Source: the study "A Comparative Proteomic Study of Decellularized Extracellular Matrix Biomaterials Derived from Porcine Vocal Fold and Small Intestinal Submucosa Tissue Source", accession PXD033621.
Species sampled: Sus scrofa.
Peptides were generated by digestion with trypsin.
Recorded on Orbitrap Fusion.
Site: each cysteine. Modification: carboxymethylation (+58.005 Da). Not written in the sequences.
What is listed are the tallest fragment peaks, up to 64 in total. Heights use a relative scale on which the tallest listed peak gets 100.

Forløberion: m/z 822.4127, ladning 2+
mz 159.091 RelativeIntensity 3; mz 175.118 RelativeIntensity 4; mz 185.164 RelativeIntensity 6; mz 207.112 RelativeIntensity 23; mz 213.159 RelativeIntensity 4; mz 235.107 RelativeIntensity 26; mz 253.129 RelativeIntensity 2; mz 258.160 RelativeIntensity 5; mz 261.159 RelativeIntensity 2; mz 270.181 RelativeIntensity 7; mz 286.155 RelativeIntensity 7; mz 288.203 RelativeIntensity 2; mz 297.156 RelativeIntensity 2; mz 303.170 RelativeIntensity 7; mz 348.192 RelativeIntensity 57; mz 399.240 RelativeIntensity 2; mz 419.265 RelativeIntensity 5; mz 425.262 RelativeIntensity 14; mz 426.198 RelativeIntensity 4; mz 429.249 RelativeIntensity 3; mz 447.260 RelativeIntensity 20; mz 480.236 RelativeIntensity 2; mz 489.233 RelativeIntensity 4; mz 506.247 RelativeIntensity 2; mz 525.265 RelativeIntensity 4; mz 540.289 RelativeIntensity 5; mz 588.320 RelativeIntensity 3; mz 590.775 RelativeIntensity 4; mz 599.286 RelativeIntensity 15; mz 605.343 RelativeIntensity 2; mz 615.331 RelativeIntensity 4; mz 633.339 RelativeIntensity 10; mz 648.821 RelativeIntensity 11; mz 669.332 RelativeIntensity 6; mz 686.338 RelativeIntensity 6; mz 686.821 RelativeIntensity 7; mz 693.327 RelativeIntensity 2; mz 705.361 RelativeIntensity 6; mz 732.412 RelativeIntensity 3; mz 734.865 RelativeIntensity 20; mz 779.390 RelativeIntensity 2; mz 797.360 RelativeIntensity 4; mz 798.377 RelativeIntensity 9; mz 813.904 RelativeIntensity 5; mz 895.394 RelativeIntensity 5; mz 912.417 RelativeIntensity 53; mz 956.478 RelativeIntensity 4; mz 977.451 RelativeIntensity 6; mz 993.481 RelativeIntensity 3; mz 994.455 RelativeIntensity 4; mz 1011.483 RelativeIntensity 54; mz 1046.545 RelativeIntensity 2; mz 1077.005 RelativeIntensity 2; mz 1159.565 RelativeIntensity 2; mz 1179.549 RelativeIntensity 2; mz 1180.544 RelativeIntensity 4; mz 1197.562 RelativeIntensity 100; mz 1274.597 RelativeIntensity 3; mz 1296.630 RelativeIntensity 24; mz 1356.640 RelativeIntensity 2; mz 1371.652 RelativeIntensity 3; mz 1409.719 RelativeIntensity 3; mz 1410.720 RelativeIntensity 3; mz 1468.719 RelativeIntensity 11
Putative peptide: SFLVWVNEEDHLR
ID confidence: near certain
Not ruled out: none
Mods: none | Precursor mass error: +0.3 ppm | Share of listed intensity explained: 82% | Residues whose order the peaks leave open: S1-F2
Identified fragments: {"159.09": "imm(W)", "175.12": "y1", "185.16": "int(LV-CO)", "207.11": "a2", "213.16": "int(LV)", "235.11": "b2", "258.16": "int(VW-CO)", "261.16": "int(FL)", "286.16": "int(VW)", "288.20": "y2", "348.19": "b3", "399.24": "int(LVW)", "419.27": "a4", "425.26": "y3", "429.25": "b4-H2O", "447.26": "b4", "506.25": "y8 2+", "540.29": "y4", "590.78": "y9-NH3 2+", "599.29": "y9 2+", "605.34": "a5", "615.33": "b5-H2O", "633.34": "b5", "648.82": "y10 2+", "669.33": "y5", "705.36": "y11 2+", "732.41": "b6", "798.38": "y6", "813.90": "precursor-NH3 2+", "895.39": "y7-NH3", "912.42": "y7", "993.48": "y8-H2O", "994.46": "y8-NH3", "1011.48": "y8", "1179.55": "y9-H2O", "1180.54": "y9-NH3", "1197.56": "y9", "1296.63": "y10", "1409.72": "y11", "1410.72": "y11 isotope"}